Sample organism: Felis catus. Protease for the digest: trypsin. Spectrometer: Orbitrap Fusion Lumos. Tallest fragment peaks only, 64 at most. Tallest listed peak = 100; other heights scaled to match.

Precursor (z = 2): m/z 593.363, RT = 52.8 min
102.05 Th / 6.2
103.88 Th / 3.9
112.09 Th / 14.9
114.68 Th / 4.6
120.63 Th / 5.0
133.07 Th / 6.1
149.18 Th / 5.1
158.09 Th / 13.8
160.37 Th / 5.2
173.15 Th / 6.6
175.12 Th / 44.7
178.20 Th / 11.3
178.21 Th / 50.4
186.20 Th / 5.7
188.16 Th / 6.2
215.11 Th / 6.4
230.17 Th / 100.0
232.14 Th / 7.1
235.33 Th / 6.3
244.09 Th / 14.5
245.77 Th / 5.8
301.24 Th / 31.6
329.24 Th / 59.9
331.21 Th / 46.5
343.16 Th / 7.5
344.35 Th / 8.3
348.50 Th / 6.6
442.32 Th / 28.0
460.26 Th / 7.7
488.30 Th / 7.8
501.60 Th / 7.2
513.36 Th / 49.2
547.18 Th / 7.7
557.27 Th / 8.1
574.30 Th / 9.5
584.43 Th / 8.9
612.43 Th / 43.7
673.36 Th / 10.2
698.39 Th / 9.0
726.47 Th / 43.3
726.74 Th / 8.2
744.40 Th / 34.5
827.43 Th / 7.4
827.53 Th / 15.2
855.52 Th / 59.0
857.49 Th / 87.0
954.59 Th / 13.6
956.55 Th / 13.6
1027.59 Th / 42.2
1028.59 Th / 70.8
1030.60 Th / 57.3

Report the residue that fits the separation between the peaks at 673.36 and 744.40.
The two peaks differ by 71.04; this matches alanine (A), residue mass 71.04.

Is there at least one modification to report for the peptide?
Yes, as follows: a TMT 6/10/11-plex tag on the N-terminus.

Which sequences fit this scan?
- [+229.1629]-VIAVNEVGR (99%)

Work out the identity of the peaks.
| m/z | ion |
|---|---|
| 175.12 | y1 |
| 232.14 | y2 |
| 331.21 | y3 |
| 460.26 | y4 |
| 574.30 | y5 |
| 673.36 | y6 |
| 744.40 | y7 |
| 857.49 | y8 |
| 329.24 | b1 |
| 442.32 | b2 |
| 513.36 | b3 |
| 612.43 | b4 |
| 726.47 | b5 |
| 855.52 | b6 |
| 954.59 | b7 |
| 158.09 | y1-NH3 |
| 215.11 | y2-NH3 |
| 557.27 | y5-NH3 |
| 301.24 | a1 |
| 584.43 | a4 |
| 827.53 | a6 |
| 244.09 | int NE |
| 343.16 | int VNE |
| 102.05 | E immonium |
| 112.09 | R-NH3 immonium |
| 230.17 | cleaved tag |